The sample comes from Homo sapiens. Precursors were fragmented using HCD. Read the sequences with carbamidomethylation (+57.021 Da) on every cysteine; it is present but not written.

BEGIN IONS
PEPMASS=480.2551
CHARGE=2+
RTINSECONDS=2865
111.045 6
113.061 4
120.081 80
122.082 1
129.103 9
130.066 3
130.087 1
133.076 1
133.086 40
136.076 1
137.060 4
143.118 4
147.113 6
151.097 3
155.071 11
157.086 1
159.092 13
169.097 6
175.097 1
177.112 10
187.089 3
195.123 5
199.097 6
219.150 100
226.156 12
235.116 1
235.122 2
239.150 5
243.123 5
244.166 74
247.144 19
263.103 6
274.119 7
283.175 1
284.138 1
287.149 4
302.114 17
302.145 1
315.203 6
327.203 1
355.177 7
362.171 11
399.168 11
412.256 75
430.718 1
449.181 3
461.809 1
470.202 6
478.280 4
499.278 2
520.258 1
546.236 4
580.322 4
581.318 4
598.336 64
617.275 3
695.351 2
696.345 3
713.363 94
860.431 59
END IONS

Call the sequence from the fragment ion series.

From precursor m/z 480.2551 and charge 2+, the neutral mass comes to 958.496 Da.

Reading from the C-terminal end, the y series starts at water plus a proton (19.018):
y1 147.113: +128.095 = K
y2 244.166: +97.053 = P
y3 315.203: +71.037 = A
y4 412.256: +97.053 = P
y5 598.336: +186.080 = W
y6 713.363: +115.027 = D
y7 860.431: +147.068 = F
Remainder from the last y ion to MH+: 99.07 = V

b ions in order from the N-terminus, measured from a proton (1.007):
b2 247.144: +246.137 = a gap that may be F + V (this step gives no order)
b3 362.171: +115.027 = D

The match is the peptide VFDWPAPK. Its calculated mass is 958.491 Da.

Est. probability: 0.99
Fragment matches:
m/z 147.113: y1
m/z 244.166: y2
m/z 315.203: y3
m/z 412.256: y4
m/z 598.336: y5
m/z 713.363: y6
m/z 860.431: y7
m/z 430.718: y7 2+
m/z 247.144: b2
m/z 362.171: b3
m/z 129.103: y1-H2O
m/z 130.087: y1-NH3
m/z 226.156: y2-H2O
m/z 695.351: y6-H2O
m/z 219.150: a2
m/z 169.097: int PA
m/z 263.103: int FD
m/z 274.119: int DW-CO
m/z 284.138: int WP
m/z 302.114: int DW
m/z 355.177: int WPA
m/z 399.168: int DWP
m/z 449.181: int FDW
m/z 470.202: int DWPA
m/z 546.236: int FDWP
m/z 120.081: immonium F
m/z 159.092: immonium W